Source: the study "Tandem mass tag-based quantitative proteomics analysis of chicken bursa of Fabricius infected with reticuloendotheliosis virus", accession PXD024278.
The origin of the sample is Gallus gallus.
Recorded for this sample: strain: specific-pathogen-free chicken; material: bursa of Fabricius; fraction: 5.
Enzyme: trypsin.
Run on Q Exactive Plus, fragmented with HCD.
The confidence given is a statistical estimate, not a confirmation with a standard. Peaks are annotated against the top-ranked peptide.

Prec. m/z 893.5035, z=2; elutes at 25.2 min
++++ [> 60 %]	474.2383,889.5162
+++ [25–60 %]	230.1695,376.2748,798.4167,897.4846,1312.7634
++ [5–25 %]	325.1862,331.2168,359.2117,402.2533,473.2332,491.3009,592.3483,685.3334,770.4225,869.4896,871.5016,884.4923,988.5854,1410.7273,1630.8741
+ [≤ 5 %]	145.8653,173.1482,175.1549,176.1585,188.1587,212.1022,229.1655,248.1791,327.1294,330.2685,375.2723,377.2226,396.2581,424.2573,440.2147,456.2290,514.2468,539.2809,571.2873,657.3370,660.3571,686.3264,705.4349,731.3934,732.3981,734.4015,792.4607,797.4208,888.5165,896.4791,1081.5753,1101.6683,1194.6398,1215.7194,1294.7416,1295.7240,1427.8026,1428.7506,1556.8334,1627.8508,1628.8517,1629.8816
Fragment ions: 212.10: PN internal | 230.17: intact tag | 325.19: PNL internal | 327.13: DPN internal | 331.22: a1 | 359.21: b1 | 376.27: y1 | 424.26: PNLV internal | 440.21: DPNL internal | 456.23: b2-H2O | 474.24: b2 | 491.30: y2 | 514.25: PSITD internal | 571.29: b3 | 592.35: y3 | 657.34: a4 | 685.33: b4 | 705.43: y4 | 770.42: a5 | 792.46: y5 | 798.42: b5 | 869.49: a6 | 871.50: y6-H2O | 884.49: p-H2O++ | 889.52: y6 | 897.48: b6 | 988.59: y7 | 1081.58: b8 | 1101.67: y8 | 1215.72: y9 | 1294.74: y10-H2O | 1312.76: y10 | 1410.73: b11 | 1427.80: y11
Matches:
1. (tmt)-EDPNLVPSITDK(tmt): almost certain, 99%
Precursor mass error: -0.1 ppm; Share of listed intensity explained: 88%; Cleavages seen: 11 of 11; Source protein: Cytochrome c oxidase subunit 5B, mitochondrial (COX5B, A0A8V0Z2Y8); Residues: 150-161; Species: Gallus gallus